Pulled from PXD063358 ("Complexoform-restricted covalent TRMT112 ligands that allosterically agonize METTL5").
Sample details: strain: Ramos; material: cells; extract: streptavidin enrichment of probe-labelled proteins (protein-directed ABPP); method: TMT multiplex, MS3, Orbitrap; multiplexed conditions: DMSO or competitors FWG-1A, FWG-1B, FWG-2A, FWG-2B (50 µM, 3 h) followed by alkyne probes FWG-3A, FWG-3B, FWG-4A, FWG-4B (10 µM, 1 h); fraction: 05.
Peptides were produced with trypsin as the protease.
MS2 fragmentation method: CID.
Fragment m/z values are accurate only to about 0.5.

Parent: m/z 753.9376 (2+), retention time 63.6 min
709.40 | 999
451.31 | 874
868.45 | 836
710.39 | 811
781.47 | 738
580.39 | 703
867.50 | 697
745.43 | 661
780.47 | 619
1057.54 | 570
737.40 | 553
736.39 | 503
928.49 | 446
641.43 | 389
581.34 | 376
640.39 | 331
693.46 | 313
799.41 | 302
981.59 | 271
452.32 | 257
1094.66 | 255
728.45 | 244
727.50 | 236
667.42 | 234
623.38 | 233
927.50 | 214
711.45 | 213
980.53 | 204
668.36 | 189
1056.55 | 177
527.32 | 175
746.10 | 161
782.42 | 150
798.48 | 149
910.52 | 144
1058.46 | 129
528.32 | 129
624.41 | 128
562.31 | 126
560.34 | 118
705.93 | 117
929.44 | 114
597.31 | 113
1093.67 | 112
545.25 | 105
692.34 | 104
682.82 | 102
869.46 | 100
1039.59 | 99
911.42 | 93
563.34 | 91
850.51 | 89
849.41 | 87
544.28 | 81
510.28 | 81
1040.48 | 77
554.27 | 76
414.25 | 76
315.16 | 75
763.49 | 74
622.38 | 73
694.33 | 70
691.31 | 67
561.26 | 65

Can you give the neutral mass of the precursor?
The calculation (m/z − 1.00728) × 2 returns 1505.861 Da.

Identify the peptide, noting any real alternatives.
SNIVLLSAEEK(+304.21)
Match confidence: 99%

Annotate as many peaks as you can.
b3 at 315.16; b4 at 414.25; y1 at 451.31; y1+i at 452.32; b5-17 at 510.28; b5 at 527.32; y2 at 580.39; b6-18 at 622.38; b6-17 at 623.38; b6 at 640.39; y3-18 at 691.31; y3 at 709.40; b7 at 727.50; y4-17 at 763.49; y4 at 780.47; b8-17 at 781.47; b8-17+i at 782.42; b8 at 798.48; y5-17 at 850.51; y5 at 867.50; b9-17 at 910.52; b9-17+i at 911.42; b9 at 927.50; y6 at 980.53; b10-17 at 1039.59; b10-17+i at 1040.48; b10 at 1056.55; y7 at 1093.67

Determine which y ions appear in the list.
y1, y2, y3, y4, y5, y6 and y7.

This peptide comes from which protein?
B-lymphocyte antigen CD20 (MS4A1, P11836), residues 225 to 235.